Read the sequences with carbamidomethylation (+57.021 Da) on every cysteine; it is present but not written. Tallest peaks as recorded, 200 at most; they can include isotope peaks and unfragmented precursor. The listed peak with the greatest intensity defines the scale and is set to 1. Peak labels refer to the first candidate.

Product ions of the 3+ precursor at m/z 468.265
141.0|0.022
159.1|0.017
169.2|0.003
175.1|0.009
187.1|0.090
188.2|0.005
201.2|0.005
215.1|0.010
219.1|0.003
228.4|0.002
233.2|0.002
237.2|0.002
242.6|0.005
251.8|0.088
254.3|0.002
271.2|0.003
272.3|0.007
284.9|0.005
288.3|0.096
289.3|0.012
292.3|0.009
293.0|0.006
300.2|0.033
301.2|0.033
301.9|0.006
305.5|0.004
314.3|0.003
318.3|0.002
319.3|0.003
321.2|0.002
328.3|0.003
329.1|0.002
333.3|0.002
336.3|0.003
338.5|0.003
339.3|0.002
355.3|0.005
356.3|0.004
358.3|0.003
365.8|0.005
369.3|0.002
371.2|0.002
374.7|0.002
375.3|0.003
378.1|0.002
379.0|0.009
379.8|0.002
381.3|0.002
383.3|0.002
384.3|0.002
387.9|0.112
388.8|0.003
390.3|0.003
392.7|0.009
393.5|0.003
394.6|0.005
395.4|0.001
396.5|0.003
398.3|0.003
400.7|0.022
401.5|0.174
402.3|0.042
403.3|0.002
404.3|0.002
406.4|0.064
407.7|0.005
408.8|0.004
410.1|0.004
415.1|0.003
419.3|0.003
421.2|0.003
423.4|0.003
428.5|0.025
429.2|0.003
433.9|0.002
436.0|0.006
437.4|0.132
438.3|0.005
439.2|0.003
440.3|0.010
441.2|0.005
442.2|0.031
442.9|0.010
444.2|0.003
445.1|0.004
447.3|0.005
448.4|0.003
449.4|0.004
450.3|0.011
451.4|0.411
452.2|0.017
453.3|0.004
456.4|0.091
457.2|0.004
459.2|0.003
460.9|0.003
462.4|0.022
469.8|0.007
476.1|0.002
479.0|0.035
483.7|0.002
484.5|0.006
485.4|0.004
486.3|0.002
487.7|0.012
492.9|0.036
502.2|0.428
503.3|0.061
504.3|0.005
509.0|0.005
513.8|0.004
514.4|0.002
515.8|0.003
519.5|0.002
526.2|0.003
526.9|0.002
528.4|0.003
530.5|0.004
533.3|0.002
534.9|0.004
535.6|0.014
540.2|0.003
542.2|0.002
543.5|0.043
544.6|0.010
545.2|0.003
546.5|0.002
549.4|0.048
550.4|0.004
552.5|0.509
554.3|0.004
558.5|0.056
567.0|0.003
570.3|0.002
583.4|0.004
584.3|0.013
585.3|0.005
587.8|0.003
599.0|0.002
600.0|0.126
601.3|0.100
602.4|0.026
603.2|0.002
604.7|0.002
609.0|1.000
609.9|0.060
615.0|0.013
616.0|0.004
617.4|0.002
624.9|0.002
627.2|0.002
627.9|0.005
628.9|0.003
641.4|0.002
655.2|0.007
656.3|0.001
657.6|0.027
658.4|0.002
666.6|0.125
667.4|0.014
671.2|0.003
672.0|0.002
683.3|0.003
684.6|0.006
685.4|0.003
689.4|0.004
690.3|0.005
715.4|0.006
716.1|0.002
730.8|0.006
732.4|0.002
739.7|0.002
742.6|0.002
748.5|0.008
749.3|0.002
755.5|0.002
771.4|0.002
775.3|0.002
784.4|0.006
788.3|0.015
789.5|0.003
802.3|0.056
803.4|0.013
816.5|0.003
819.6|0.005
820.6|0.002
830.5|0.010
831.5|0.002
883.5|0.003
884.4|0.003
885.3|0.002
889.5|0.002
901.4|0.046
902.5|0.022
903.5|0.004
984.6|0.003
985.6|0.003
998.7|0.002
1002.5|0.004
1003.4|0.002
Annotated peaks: 288.3 [y2], 502.2 [y4], 251.8 [y4^2], 601.3 [y5], 479.0 [y8^2], 552.5 [y9^2], 609.0 [y10^2], 666.6 [y11^2], 187.1 [b2], 300.2 [b3], 802.3 [b7], 901.4 [b8], 451.4 [b8^2], 558.5 [b10^2], 600.0 [y10-18^2], 442.2 [b8-18^2], 492.9 [b9-18^2], 549.4 [b10-18^2], 401.5 [b7^2 or y7-18^2], 462.4 [precursor-18^3], 503.3 [y4 13C], 602.4 [y5 13C], 803.4 [b7 13C], 902.5 [b8 13C]
Peptide: ADIFHAFVTLLR
Confidence: 99%
Chemical formula: C67H103N17O16 | Theoretical neutral mass: 1401.7769 Da | Bonds covered: 7 of 11 | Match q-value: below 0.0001 | Precursor neutral mass: 1401.773 Da | Order not shown by the fragments: H5-F7, T9-L10, L11-R12

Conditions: Derived from Magallana gigas. The sample: material: gill mitochondria; extract: phosphoprotein-enriched mitochondrial proteins. The enzyme used for digestion was trypsin. Low-resolution MS/MS; allow 0.5 m/z on fragment masses.